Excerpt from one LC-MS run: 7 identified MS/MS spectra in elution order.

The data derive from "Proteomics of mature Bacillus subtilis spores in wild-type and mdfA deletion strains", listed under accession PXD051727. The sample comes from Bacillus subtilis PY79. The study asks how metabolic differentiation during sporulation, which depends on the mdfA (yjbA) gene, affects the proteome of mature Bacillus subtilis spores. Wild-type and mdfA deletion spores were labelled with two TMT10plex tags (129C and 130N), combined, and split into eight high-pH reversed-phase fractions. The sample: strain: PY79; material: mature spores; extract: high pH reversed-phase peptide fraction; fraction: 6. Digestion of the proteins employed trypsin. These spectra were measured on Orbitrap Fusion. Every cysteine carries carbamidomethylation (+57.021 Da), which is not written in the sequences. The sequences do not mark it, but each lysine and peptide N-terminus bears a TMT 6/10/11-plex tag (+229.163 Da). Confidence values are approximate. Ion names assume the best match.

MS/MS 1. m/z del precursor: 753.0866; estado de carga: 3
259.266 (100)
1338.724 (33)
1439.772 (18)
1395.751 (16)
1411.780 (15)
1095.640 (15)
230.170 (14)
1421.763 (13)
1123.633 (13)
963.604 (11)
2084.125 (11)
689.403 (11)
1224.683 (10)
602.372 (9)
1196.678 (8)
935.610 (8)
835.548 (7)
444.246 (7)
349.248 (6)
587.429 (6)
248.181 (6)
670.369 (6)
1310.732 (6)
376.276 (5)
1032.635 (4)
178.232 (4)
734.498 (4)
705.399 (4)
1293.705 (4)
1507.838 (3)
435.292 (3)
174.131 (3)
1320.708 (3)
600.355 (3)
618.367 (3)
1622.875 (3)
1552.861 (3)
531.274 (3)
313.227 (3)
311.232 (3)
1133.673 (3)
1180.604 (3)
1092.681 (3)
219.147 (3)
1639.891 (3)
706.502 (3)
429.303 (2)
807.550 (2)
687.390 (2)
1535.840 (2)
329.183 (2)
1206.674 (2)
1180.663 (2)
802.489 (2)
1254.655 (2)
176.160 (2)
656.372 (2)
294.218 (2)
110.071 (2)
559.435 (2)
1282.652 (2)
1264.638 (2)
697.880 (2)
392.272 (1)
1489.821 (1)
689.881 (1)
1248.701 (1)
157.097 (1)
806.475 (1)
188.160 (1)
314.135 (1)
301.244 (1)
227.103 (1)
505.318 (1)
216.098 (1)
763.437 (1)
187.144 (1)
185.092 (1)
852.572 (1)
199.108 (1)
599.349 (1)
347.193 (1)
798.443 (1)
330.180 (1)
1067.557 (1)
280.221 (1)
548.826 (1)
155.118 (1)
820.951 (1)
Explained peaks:
* 230.170 = intact tag
* 294.218 = b1 2+
* 329.183 = int. NTI
* 376.276 = y1
* 505.318 = y2
* 559.435 = a1
* 587.429 = b1
* 600.355 = y3-H2O
* 618.367 = y3
* 687.390 = y4-H2O
* 705.399 = y4
* 706.502 = a2
* 734.498 = b2
* 807.550 = a3
* 835.548 = b3
* 935.610 = a4
* 963.604 = b4
* 1095.640 = a5
* 1123.633 = b5
* 1206.674 = b6-H2O
* 1224.683 = b6
* 1310.732 = a7
* 1320.708 = b7-H2O
* 1338.724 = b7
* 1411.780 = a8
* 1421.763 = b8-H2O
* 1439.772 = b8
* 1535.840 = b9-NH3
* 1552.861 = b9
* 1622.875 = b10-NH3
* 1639.891 = b10
Top candidate: KFTQCTNTISP[+15.9949]EK - 90%
Formula: C90[13C]12H168N21[15N]3O30S | Theoretical neutral mass: 2256.2393 Da | Order taken from the database: none

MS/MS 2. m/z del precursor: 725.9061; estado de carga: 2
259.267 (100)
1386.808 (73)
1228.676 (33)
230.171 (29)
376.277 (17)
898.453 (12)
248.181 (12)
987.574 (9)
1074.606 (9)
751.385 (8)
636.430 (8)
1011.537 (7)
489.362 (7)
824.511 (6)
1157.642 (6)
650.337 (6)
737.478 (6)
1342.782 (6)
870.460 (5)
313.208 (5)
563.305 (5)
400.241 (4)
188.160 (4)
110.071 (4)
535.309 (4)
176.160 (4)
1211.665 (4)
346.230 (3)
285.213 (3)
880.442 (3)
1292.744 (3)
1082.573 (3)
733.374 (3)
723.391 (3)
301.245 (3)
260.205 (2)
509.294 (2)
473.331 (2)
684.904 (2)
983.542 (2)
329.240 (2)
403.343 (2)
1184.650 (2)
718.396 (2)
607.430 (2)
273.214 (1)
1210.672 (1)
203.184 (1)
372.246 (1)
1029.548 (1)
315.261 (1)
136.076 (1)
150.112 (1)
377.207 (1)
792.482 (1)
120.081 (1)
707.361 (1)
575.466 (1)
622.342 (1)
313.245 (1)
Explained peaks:
* 120.081 = immonium F
* 136.076 = immonium Y
* 230.171 = intact tag
* 376.277 = y1
* 377.207 = b1
* 400.241 = b2-CH4SO
* 489.362 = y2
* 563.305 = b3-CH4SO
* 636.430 = y3
* 650.337 = b4-CH4SO
* 737.478 = y4
* 751.385 = b5-CH4SO
* 824.511 = y5
* 898.453 = b6-CH4SO
* 987.574 = y6
* 1011.537 = b7-CH4SO
* 1074.606 = y7
Top candidate: M[+15.9949]SYSTFIK - 90%
Formula: C61[13C]8H109N11[15N]2O18S | Theoretical neutral mass: 1449.7943 Da | Order taken from the database: none

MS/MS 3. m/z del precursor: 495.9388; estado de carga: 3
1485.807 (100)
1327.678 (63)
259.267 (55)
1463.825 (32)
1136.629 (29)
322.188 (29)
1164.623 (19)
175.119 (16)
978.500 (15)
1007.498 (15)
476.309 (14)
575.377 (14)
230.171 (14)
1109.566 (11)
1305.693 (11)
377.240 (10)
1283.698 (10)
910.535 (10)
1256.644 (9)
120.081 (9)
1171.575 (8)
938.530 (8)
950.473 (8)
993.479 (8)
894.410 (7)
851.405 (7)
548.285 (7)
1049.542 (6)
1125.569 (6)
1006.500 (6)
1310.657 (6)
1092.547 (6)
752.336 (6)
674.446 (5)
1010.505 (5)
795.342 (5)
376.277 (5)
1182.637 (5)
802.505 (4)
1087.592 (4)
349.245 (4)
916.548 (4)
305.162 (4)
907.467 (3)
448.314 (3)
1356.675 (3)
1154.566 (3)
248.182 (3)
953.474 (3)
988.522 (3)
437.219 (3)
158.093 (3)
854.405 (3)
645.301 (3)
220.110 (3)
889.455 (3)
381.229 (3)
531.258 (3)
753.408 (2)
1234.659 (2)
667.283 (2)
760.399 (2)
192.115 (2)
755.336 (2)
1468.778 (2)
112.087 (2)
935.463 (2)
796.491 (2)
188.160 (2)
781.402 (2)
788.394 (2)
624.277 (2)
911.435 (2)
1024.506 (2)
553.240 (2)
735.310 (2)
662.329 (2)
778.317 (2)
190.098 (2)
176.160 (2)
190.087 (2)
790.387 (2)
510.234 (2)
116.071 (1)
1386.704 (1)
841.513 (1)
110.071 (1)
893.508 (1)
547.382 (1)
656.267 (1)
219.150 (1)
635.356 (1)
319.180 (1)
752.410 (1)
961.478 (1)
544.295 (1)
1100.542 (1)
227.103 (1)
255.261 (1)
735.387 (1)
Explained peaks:
* 112.087 = immonium R-NH3
* 120.081 = immonium F
* 158.093 = y1-NH3
* 175.119 = y1
* 230.171 = intact tag
* 305.162 = y2-NH3
* 322.188 = y2
* 349.245 = a1
* 377.240 = b1
* 448.314 = a2
* 476.309 = b2
* 547.382 = a3
* 553.240 = y4-NH3
* 575.377 = b3
* 667.283 = y5-NH3
* 674.446 = b4
* 795.342 = y6-NH3
* 802.505 = b5
* 894.410 = y7-NH3
* 911.435 = y7
* 916.548 = b6
* 993.479 = y8-NH3
* 1010.505 = y8
* 1092.547 = y9-NH3
* 1109.566 = y9
* 1136.629 = a8
* 1164.623 = b8
* 1485.807 = precursor
Top candidate: FVVVQNPEFR with a sodium ion in place of a proton (+21.982 Da); the site is not settled - 90%

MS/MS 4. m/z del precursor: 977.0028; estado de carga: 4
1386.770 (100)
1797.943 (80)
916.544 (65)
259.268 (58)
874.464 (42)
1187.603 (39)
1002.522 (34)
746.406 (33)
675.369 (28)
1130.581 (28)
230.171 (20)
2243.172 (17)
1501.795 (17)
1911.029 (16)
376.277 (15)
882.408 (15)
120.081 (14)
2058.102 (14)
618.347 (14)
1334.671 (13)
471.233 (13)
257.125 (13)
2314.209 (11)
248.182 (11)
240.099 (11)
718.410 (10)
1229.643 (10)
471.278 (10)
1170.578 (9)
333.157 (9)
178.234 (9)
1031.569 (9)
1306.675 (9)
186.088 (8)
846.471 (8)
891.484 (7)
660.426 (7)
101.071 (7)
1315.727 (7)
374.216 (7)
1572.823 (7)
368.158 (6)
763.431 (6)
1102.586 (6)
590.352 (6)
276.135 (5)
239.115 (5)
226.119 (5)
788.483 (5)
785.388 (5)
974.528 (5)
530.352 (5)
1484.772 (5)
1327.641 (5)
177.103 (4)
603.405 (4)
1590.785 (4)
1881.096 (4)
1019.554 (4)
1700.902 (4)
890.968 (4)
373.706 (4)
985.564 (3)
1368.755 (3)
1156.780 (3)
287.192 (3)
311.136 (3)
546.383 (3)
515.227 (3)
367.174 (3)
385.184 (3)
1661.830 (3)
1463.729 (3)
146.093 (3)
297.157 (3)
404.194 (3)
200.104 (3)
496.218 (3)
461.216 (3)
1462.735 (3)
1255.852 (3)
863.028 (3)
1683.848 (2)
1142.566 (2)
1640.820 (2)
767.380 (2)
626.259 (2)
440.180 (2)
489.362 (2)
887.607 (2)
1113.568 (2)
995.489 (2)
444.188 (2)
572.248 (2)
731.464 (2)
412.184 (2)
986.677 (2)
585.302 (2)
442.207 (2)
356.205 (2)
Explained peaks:
* 101.071 = immonium Q
* 120.081 = immonium F
* 186.088 = int. QG
* 200.104 = int. AQ
* 226.119 = int. PQ
* 230.171 = intact tag
* 257.125 = int. QQ
* 276.135 = int. FQ
* 287.192 = b1
* 297.157 = int. PQA
* 333.157 = int. QGF
* 356.205 = int. AGAR
* 376.277 = y1
* 385.184 = int. QQQ
* 404.194 = int. FQQ
* 442.207 = int. QQQG
* 461.216 = int. QQGF
* 471.278 = b3
* 489.362 = y2
* 546.383 = y3
* 590.352 = a4
* 603.405 = y4
* 618.347 = b4
* 660.426 = y5
* 675.369 = b5
* 718.410 = a6
* 731.464 = y6
* 746.406 = b6
* 788.483 = y7
* 846.471 = a7
* 874.464 = b7
* 916.544 = y9
* 974.528 = a8
* 1002.522 = b8
* 1031.569 = y10
* 1102.586 = a9
* 1130.581 = b9
* 1170.578 = b10-NH3
* 1187.603 = b10
* 1306.675 = a11
* 1315.727 = y13
* 1334.671 = b11
* 1386.770 = y14
* 1462.735 = b12
* 1463.729 = b12 isotope
* 1590.785 = b13
* 1661.830 = b14
Top candidate: GPSFGAQQQGFQQAGQFLPQANAGARN[+0.9840]GAGAGGGLK isolated at M+2 - 90%
Formula: C164[13C]8H266N50[15N]2O52 | Theoretical neutral mass: 3901.9978 Da | Order taken from the database: P2-S3, G15-N22, G24-R26, G28-A29

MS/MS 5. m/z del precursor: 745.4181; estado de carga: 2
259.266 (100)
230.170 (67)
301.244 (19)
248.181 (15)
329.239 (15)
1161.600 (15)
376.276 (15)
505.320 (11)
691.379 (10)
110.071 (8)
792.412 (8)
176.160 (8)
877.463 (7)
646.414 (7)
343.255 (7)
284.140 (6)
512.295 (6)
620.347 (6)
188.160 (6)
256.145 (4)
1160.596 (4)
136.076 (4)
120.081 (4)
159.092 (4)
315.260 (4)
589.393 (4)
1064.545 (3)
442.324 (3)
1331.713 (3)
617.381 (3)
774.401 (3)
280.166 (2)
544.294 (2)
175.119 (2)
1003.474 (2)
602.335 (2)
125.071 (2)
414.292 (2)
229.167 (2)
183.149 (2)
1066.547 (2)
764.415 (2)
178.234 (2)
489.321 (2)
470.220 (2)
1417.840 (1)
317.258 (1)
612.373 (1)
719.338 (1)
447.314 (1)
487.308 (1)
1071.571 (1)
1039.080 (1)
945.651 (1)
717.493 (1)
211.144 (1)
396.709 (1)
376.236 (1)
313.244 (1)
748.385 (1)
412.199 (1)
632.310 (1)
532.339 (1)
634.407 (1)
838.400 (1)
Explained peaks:
* 159.092 = immonium W
* 230.170 = intact tag
* 301.244 = a1
* 329.239 = b1
* 376.276 = y1
* 470.220 = int. PWW
* 487.308 = y2-H2O
* 505.320 = y2
* 602.335 = y3-H2O
* 612.373 = b3
* 620.347 = y3
* 691.379 = y4
* 877.463 = y5
* 1160.596 = y7
* 1161.600 = y7 isotope
Top candidate: VPWWADEK isolated at M+1 - 99%
Formula: C66[13C]8H107N13[15N]2O17 | Theoretical neutral mass: 1487.8178 Da | Order taken from the database: P2-W3

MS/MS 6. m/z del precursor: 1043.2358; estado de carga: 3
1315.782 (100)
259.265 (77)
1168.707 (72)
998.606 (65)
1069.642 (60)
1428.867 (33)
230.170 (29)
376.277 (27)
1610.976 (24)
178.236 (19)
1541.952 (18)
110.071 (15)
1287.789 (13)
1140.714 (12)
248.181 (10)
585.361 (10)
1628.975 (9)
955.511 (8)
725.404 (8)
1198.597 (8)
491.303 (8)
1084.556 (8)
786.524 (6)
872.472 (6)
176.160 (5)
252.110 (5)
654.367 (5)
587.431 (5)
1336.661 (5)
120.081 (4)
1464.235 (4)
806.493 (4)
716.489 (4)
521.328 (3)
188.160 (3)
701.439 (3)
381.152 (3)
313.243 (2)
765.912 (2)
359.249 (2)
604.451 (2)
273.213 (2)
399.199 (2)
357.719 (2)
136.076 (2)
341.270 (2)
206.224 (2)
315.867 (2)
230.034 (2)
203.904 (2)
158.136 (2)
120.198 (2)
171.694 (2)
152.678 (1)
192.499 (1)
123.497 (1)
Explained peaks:
* 110.071 = immonium H
* 120.081 = immonium F
* 136.076 = immonium Y
* 230.170 = intact tag
* 252.110 = int. HN
* 359.249 = y1-NH3
* 376.277 = y1
* 381.152 = int. HNE
* 491.303 = y2
* 587.431 = b1
* 654.367 = y3
* 725.404 = y4
* 786.524 = b3
* 872.472 = y5
* 955.511 = y6-CH4SO
* 998.606 = b5
* 1069.642 = b6
* 1084.556 = y7-CH4SO
* 1140.714 = a7
* 1168.707 = b7
* 1198.597 = y8-CH4SO
* 1287.789 = a8
* 1315.782 = b8
* 1428.867 = b9
* 1541.952 = b10
* 1610.976 = b11-H2O
* 1628.975 = b11
Top candidate: KQAPDAVFILSVHNEM[+15.9949]FAYDK isolated at M+1 - 95%
Formula: C135[13C]12H227N30[15N]3O39S | Theoretical neutral mass: 3125.6828 Da | Order taken from the database: Q2-A3, P4-D5, V12-M16

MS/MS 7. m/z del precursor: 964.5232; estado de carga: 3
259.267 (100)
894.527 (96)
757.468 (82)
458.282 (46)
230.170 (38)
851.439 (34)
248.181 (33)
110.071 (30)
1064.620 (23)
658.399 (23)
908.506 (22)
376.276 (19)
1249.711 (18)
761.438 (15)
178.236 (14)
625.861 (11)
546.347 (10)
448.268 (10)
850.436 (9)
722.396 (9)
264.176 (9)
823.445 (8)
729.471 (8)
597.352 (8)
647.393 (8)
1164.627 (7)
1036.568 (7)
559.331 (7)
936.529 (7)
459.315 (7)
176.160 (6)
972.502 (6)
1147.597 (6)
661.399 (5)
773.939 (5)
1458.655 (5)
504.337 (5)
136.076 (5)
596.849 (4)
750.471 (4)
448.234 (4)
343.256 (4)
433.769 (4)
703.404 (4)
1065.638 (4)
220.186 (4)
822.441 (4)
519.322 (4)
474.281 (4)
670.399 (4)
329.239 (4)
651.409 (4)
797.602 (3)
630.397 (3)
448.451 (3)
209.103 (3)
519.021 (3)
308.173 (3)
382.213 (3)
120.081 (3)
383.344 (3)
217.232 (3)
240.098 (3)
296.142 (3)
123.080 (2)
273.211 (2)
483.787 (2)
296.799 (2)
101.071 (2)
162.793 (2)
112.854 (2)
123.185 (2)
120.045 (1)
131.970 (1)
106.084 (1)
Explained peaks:
* 101.071 = immonium Q
* 110.071 = immonium H
* 120.081 = immonium F
* 209.103 = int. HA
* 230.170 = intact tag
* 308.173 = int. VHA
* 343.256 = b1
* 376.276 = y1
* 458.282 = b2
* 459.315 = y2-CH4SO
* 474.281 = b7-H2O 2+
* 546.347 = y3-CH4SO
* 559.331 = b3
* 596.849 = b9 2+
* 597.352 = b9 2+ isotope
* 647.393 = y4-CH4SO
* 658.399 = b4
* 703.404 = b12 2+
* 729.471 = a5
* 757.468 = b5
* 761.438 = y5-CH4SO
* 894.527 = b6
* 908.506 = y6-CH4SO
* 972.502 = y6
* 1036.568 = y7-CH4SO
* 1164.627 = y8-CH4SO
* 1249.711 = b10
Top candidate: LN[+0.9840]TVVHAVQGVGASVQQFNTSM[+15.9949]K isolated at M+1 - 90%
Formula: C120[13C]8H210N32[15N]2O39S | Theoretical neutral mass: 2889.5424 Da | Order taken from the database: A7-Q9, V11-G12, A13-Q17, F18-M22